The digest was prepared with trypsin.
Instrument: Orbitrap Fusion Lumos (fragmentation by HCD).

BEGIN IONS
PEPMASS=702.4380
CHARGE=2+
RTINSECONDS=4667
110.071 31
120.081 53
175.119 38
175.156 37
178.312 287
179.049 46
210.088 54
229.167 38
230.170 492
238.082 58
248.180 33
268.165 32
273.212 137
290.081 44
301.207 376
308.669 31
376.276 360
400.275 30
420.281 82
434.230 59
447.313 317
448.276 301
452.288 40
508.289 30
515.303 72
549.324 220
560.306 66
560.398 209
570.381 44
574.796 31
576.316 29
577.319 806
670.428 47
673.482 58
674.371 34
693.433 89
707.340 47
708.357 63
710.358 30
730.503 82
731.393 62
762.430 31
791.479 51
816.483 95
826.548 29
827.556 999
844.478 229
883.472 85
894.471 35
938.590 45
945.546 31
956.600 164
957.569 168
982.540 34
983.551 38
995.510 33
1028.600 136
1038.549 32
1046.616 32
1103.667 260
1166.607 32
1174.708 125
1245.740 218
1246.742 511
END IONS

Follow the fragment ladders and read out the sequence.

The precursor has m/z 702.4380 and charge 2+, which gives a neutral mass of 1402.861 Da.

y ladder from the C-terminus, baseline water + proton = 19.018:
y1 376.276: +357.258 = K(+229.16)
y2 447.313: +71.037 = A
y3 560.398: +113.085 = L/I
y4 673.482: +113.084 = L/I
y5 730.503: +57.021 = G
y6 827.556: +97.053 = P
y7 956.600: +129.044 = E
y8 1103.667: +147.067 = F
Going from the last y ion to the whole peptide (MH+): 300.20 = A with the terminal +229.16

b series, read from the N-terminus, beginning at a proton (1.007):
b1 301.207: +300.200 = A with the terminal +229.16
b2 448.276: +147.069 = F
b3 577.319: +129.043 = E
b4 674.371: +97.052 = P
b5 731.393: +57.022 = G
b6 844.478: +113.085 = L/I
b7 957.569: +113.091 = L/I
b8 1028.600: +71.031 = A
From the final b ion to the whole peptide (MH+ minus water): 357.26 = K(+229.16)

Record: peptide [TMT6plex]-AFEPGLLAK[TMT6plex], matched; mass 1402.859 Da, calculated. The steps do not tell L from I, so the letters chosen there are not shown by the ladders.

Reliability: near certain
Interpreted peaks: 120.081: F immonium | 230.170: tag ion | 268.165: internal PGL | 273.212: a1 | 301.207: b1 | 376.276: y1 | 420.281: a2 | 447.313: y2 | 448.276: b2 | 452.288: internal PGLLA | 549.324: a3 | 560.398: y3 | 577.319: b3 | 673.482: y4 | 674.371: b4 | 693.433: parent-H2O++ | 730.503: y5 | 731.393: b5 | 816.483: a6 | 827.556: y6 | 844.478: b6 | 938.590: y7-H2O | 956.600: y7 | 957.569: b7 | 1028.600: b8 | 1103.667: y8